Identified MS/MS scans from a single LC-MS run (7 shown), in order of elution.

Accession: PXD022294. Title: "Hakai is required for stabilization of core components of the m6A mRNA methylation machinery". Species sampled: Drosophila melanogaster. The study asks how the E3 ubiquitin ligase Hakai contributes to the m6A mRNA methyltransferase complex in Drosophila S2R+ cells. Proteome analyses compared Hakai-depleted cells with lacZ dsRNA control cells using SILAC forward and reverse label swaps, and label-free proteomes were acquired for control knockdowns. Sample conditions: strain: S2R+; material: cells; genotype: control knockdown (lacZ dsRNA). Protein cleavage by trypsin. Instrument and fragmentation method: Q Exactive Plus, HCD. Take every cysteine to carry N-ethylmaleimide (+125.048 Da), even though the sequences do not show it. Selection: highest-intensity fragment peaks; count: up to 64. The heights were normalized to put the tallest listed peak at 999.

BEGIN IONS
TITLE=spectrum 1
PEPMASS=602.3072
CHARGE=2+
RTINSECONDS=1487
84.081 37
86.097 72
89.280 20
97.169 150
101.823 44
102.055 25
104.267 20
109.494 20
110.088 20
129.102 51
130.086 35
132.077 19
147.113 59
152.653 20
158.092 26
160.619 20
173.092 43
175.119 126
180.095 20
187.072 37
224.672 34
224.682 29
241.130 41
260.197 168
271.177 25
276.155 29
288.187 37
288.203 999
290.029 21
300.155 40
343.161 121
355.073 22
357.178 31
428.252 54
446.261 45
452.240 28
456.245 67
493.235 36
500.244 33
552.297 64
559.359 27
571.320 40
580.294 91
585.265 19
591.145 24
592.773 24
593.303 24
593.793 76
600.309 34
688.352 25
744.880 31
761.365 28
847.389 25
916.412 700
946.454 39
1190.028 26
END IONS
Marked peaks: 86.097: imm(L/I), 102.055: imm(E), 158.092: y1-NH3, 175.119: y1, 241.130: b2-NH3, 271.177: y2-NH3, 288.203: y2, 343.161: int VNE, 500.244: y4-NH3, 593.303: p-H2O^2, 593.793: p-NH3^2, 600.309: b5, 847.389: y7, 916.412: b8, 946.454: y8
Candidate: TRVNESNDLR
Posterior probability: 0.99
PTMs: none
Molecular formula: C47H82N18O19
Protein: Ciz1 zinc finger protein, isoform A (Ciz1, Q9VT61)
Residues: 226-235

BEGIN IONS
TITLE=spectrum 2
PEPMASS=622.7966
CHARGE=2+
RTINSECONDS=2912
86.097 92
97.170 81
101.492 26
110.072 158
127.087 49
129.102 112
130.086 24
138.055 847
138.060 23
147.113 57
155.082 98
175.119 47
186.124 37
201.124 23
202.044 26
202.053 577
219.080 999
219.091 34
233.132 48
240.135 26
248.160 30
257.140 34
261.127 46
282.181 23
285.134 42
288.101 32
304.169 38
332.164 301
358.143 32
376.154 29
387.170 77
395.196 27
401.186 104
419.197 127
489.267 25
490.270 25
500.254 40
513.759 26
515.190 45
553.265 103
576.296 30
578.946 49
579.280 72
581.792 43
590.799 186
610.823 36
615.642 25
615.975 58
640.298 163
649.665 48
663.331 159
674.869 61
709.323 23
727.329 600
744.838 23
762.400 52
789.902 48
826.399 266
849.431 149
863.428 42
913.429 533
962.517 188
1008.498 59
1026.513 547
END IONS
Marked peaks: 86.097: imm(L/I), 129.102: y1-H2O, 130.086: y1-NH3, 147.113: y1, 155.082: b2-CH4SO, 201.124: int LS, 219.080: b2, 233.132: int M(ox)L-CO, 248.160: y2, 261.127: int M(ox)L, 304.169: a3, 332.164: b3, 395.196: y3, 401.186: b4-H2O, 419.197: b4, 489.267: y5-CH4SO, 500.254: b5-H2O, 513.759: y10^2, 553.265: y5, 576.296: y6-CH4SO, 590.799: p-CH4SO^2, 640.298: y6, 663.331: y7-CH4SO, 709.323: y7-H2O, 727.329: y7, 762.400: y8-CH4SO, 826.399: y8, 849.431: y9-CH4SO, 913.429: y9, 962.517: y10-CH4SO, 1008.498: y10-H2O, 1026.513: y10
Candidate: AM(ox)LSVSSGTM(ox)TK
Posterior probability: 0.99
PTMs: oxidation on M2 and oxidation on M10
Molecular formula: C49H89N13O20S2
Protein: Intermembrane lipid transfer protein Vps13 (Vps13, A1Z713)
Residues: 1739-1750

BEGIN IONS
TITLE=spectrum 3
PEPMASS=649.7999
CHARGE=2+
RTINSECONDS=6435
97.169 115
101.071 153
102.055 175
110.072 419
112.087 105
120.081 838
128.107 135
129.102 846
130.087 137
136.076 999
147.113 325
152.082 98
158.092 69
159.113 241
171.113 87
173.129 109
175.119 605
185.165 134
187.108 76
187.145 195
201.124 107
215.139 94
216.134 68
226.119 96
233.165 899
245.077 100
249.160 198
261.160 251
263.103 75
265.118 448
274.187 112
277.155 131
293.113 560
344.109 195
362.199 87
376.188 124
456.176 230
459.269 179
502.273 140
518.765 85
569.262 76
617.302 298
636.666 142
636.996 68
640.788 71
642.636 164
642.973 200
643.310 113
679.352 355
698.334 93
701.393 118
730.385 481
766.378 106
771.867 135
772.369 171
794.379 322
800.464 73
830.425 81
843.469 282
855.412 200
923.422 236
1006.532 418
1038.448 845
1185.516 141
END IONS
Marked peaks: 102.055: imm(E), 112.087: imm(R-NH3), 120.081: imm(F), 136.076: imm(Y), 158.092: y1-NH3, 175.119: y1, 233.165: a2, 261.160: b2, 274.187: y2, 376.188: b3, 459.269: y4, 679.352: y6, 794.379: y7, 923.422: y8, 1038.448: y9, 1185.516: y10
Candidate: LFDEDGYANVR
Posterior probability: 0.90
PTMs: none
Molecular formula: C57H83N15O20
Protein: Translocon-associated protein subunit delta (Tapdelta, Q7KLX3)
Residues: 99-109

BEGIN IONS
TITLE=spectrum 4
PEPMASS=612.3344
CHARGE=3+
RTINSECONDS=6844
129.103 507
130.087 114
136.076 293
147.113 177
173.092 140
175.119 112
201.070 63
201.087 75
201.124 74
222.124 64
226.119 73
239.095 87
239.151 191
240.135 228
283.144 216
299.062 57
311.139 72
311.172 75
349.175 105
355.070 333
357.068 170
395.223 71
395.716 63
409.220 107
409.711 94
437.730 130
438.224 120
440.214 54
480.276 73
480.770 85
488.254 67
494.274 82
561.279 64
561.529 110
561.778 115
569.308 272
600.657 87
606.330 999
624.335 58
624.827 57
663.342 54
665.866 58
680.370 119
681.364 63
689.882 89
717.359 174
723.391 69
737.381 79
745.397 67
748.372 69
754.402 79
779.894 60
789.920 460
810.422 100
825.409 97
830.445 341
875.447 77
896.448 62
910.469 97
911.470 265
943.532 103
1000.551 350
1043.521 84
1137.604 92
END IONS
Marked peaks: 129.103: y1-H2O, 130.087: y1-NH3, 147.113: y1, 173.092: int AE-CO, 201.087: int AE, 239.151: b2-H2O, 240.135: b2-NH3, 311.172: b3-NH3, 409.220: b7-H2O^2, 409.711: b7-NH3^2, 437.730: b8-H2O^2, 438.224: b8-NH3^2, 440.214: b4-NH3, 488.254: y3, 494.274: b9-H2O^2, 569.308: y9^2, 606.330: p-H2O^3, 624.335: y10-H2O^2, 624.827: y10-NH3^2, 665.866: b12-NH3^2, 680.370: b6-H2O, 689.882: y11^2, 717.359: y5, 745.397: y12-H2O^2, 754.402: y12^2, 779.894: b13-NH3^2, 789.920: y13^2, 830.445: y6, 943.532: y7, 1000.551: y8, 1137.604: y9
Candidate: QKAELQHGILTQCIK
Posterior probability: 0.99
PTMs: only the fixed ones
Molecular formula: C80H135N23O24S

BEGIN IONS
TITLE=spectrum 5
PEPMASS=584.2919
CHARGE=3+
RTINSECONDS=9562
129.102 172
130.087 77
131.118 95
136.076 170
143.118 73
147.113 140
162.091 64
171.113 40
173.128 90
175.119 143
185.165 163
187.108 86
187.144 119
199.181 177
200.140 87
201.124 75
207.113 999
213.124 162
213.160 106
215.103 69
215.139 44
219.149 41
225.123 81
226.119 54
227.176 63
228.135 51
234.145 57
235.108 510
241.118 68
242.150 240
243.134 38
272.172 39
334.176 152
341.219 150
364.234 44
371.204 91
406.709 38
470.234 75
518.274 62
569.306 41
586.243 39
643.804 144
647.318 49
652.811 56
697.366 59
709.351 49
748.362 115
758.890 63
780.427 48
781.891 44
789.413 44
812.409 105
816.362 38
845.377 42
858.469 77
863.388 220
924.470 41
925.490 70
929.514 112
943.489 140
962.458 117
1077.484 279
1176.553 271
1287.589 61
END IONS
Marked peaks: 129.102: y1-H2O, 130.087: y1-NH3, 147.113: y1, 185.165: int VL-CO, 187.108: int VD-CO, 200.140: int QV-CO, 207.113: a2, 213.160: int VL, 215.103: int VD, 228.135: int QV, 234.145: y2, 235.108: b2, 242.150: int LQ, 334.176: b3, 341.219: int VLQ, 371.204: y3, 518.274: y4, 643.804: y11-H2O^2, 647.318: y5, 652.811: y11^2, 709.351: y12^2, 748.362: y6, 758.890: y13^2, 789.413: b7, 845.377: y7-H2O, 863.388: y7, 962.458: y8, 1077.484: y9, 1176.553: y10, 1287.589: y11-NH3
Candidate: SFVLQVDVDTEFHSK
Posterior probability: 0.99
PTMs: none
Molecular formula: C79H119N19O26
Protein: Drosophila dodeca-satellite protein 1 (Dp1, Q9U982)
Residues: 1073-1087

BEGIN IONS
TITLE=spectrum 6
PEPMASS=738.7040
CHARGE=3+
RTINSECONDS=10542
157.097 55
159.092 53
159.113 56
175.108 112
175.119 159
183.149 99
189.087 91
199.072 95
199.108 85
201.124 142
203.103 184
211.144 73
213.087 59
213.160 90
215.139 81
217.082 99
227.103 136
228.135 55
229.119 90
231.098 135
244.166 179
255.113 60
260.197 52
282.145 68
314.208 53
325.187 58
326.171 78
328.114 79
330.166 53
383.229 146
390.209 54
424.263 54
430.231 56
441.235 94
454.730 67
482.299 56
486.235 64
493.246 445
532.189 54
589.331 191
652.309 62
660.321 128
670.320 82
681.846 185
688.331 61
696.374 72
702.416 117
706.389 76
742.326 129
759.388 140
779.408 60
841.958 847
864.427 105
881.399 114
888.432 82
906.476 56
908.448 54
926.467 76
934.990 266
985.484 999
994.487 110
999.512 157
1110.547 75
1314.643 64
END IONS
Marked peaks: 175.119: y1, 189.087: a2, 199.072: b2-H2O, 217.082: b2, 314.208: int LIS, 328.114: b3-H2O, 532.189: b5, 589.331: y5, 702.416: y6, 742.326: b7, 841.958: y14^2, 906.476: y15^2, 934.990: y16^2, 999.512: y17^2
Candidate: DTEGEPIERDEQLISVLDR
Posterior probability: 0.90
PTMs: none
Molecular formula: C92H152N26O37

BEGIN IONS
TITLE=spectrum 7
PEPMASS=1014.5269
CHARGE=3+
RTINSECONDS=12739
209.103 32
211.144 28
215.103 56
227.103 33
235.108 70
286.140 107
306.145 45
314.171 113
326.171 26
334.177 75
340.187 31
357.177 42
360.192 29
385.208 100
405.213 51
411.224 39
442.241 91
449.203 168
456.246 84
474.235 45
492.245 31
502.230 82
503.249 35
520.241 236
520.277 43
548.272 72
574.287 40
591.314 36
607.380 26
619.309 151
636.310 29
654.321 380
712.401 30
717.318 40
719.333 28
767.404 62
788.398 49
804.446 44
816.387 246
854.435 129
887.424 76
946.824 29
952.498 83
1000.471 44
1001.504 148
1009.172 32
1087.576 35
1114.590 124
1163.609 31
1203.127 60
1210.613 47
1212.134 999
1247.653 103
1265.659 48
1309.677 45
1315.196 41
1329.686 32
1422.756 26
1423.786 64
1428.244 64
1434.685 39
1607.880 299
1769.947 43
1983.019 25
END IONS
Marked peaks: 211.144: int PI, 215.103: b2, 235.108: int AY, 286.140: int DVA, 306.145: int AYA, 314.171: b3, 326.171: int IPD, 334.177: int VAY, 385.208: b4, 405.213: int VAYA, 442.241: y4, 449.203: int DVAY, 502.230: int PPSGY, 520.277: a5, 548.272: b5, 591.314: a6, 607.380: int PSPIVL, 619.309: b6, 636.310: y6-H2O, 654.321: y6, 712.401: y13^2, 767.404: y7, 804.446: y15^2, 854.435: y8, 1001.504: y9, 1114.590: y10, 1163.609: y22^2, 1203.127: y23-H2O^2, 1212.134: y23^2, 1247.653: y24^2, 1423.786: y13, 1434.685: b14, 1607.880: y15
Candidate: VDVAYAPPSGYTNVPSPIVLFSIPDGHTK
Posterior probability: 0.99
PTMs: none
Molecular formula: C141H213N33O42
Protein: Bifunctional glutamate/proline--tRNA ligase (GluProRS, P28668)
Residues: 687-715